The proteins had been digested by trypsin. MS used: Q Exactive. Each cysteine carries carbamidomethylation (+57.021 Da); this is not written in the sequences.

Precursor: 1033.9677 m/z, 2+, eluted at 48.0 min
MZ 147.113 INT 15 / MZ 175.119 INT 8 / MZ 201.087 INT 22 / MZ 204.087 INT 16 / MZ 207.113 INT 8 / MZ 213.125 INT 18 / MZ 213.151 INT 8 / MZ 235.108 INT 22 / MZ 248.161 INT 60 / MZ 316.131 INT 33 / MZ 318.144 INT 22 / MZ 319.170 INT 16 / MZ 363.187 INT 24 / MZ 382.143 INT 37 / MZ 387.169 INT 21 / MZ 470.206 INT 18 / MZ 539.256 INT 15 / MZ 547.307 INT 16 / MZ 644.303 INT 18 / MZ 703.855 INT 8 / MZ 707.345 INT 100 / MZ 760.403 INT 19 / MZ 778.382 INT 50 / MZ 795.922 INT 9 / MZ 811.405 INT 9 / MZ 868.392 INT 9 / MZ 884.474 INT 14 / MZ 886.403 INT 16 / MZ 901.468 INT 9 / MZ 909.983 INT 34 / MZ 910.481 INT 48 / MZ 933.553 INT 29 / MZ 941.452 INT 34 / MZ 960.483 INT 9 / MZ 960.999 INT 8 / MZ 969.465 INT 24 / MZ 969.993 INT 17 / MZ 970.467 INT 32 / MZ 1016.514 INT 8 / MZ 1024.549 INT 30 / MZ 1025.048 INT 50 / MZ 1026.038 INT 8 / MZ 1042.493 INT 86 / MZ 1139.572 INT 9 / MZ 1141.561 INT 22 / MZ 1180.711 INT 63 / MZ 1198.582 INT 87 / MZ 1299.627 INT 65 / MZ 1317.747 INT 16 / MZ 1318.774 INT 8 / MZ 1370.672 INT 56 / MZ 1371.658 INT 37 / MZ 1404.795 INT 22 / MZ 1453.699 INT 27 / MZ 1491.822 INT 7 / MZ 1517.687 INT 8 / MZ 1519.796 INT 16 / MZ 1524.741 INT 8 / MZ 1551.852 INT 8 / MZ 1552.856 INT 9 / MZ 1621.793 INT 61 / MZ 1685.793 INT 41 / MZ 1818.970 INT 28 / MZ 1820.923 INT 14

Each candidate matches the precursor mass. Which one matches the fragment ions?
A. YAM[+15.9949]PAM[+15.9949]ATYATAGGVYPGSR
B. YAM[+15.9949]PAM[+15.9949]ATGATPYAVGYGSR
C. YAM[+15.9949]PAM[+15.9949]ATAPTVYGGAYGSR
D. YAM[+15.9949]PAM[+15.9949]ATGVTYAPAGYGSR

Option D. Totals of matched b and y ions: 9 for A, 12 for B, 9 for C and 15 for D.

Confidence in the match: secure
Annotation: {"175.119": "y1", "207.113": "a2", "235.108": "b2", "316.131": "internal AM[+15.9949]P", "318.144": "b3-CH4SO", "319.170": "y3", "382.143": "b3", "387.169": "internal AM[+15.9949]PA", "539.256": "y5", "707.345": "y7", "778.382": "y8", "941.452": "y9", "1042.493": "y10", "1141.561": "y11", "1198.582": "y12", "1299.627": "y13", "1370.672": "y14", "1453.699": "y15-CH4SO", "1517.687": "y15", "1524.741": "y16-CH4SO", "1621.793": "y17-CH4SO", "1685.793": "y17"}
Likely co-fragmented peptide: EAVSQFSHPRPVAIALDTK, 2+, precursor 1033.56. Ions: y1 147.113, b2 201.087, y2 248.161, y3 363.187, y5 547.307, b8 886.403, y13 1404.795, b14 1519.796, y14 1551.852